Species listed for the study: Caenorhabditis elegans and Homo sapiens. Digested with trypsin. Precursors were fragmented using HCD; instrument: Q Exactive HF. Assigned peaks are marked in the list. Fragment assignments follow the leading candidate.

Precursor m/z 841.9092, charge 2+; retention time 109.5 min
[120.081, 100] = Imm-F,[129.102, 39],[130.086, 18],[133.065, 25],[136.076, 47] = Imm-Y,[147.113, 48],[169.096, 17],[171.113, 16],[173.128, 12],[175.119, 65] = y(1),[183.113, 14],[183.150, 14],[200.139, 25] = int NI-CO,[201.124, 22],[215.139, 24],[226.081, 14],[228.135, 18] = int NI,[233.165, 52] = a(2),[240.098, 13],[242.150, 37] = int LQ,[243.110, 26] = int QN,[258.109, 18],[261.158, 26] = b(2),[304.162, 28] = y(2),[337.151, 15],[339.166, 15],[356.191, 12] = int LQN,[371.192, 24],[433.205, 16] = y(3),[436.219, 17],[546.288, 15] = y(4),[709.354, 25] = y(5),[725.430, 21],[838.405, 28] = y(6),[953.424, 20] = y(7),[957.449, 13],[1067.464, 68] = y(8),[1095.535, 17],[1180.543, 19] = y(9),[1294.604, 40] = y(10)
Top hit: FLQNINDEYLEER
Probability: 0.99
Chemical formula: C74H111N19O26
Calculated monoisotopic mass: 1681.7948 Da
Precursor mass error: +5.4 ppm
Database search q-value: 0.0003
Source protein: CHK kinase-like domain-containing protein (C29F7.2, O17621)
Precursor neutral mass: 1681.804 Da